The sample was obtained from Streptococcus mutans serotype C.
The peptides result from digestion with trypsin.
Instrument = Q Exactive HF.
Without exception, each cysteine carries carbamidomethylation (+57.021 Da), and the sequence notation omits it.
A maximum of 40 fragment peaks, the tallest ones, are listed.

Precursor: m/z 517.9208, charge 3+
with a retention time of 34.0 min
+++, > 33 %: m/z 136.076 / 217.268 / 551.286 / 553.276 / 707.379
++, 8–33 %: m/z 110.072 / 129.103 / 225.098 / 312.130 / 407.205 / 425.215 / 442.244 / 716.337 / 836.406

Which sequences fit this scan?
1) HSSIQYEGVTTMAK: 0.99

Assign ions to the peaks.
- immonium Y, 136.076
- b(5), 553.276
- y(7), 707.379
- y(5), 551.286
- b(4), 425.215
- b(3), 312.130
- b(6), 716.337
- immonium H, 110.072
- b(2), 225.098
- b(4)-H2O, 407.205
- y(1)-H2O, 129.103

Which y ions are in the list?
y5 and y7.

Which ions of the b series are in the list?
b2, b3, b4, b5 and b6.

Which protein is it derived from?
Formate acetyltransferase (pfl, Q59934), residues 389 to 402.